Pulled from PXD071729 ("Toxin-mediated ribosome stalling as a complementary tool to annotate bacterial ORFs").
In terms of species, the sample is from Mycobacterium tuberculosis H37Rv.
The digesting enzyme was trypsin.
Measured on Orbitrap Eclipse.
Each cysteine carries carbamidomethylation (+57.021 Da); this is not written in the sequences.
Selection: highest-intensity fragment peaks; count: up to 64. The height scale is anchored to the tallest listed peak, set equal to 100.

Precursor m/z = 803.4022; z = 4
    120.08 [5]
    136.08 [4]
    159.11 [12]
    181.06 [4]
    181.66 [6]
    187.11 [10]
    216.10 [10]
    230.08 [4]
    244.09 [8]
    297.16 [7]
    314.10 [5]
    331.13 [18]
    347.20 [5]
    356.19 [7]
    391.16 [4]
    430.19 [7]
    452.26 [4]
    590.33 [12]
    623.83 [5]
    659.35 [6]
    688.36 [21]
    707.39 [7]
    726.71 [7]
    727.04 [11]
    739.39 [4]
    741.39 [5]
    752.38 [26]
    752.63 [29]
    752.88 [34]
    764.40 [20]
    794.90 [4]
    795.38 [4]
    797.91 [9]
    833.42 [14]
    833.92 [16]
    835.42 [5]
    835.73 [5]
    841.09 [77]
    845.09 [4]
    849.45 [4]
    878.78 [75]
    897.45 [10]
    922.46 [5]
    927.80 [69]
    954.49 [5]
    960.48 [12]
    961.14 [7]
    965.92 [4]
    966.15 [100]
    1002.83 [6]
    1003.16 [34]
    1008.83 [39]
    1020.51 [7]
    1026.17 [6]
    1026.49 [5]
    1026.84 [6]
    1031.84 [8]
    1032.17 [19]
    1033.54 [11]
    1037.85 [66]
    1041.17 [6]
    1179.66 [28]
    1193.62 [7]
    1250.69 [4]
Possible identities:
1. VSQDFLDDLDRLQANYAGRPSPLYEATR - 99%
PTMs: none
Backbone bonds with an ion: 17 of 27
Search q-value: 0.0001
Source protein: Tryptophan synthase beta chain (trpB, P9WFX9)
Residues: 61-88
Protein's organism: Mycobacterium tuberculosis
Order not shown by the fragments: R11-L12, N15-Y16, G18-R19, P20-S21, P22-E25, A26-R28
Identified fragments: [(966.15, "y25+++"), (841.09, "y22+++"), (878.78, "y23+++"), (927.80, "y24+++"), (1037.85, "y27+++"), (1008.83, "y26+++"), (688.36, "y18+++"), (764.40, "y20+++"), (331.13, "int SQD"), (833.92, "y15++ isotope"), (833.42, "y15++"), (159.11, "a2"), (1033.54, "y9"), (727.04, "y19+++ isotope"), (216.10, "int SQ"), (187.11, "b2"), (897.45, "y16++"), (797.91, "y14++"), (244.09, "int QD"), (726.71, "y19+++"), (430.19, "b4"), (297.16, "b3-H2O"), (659.35, "y12++"), (120.08, "Imm-F"), (347.20, "y3"), (623.83, "y11++"), (391.16, "int QDF"), (136.08, "Imm-Y"), (849.45, "y7")]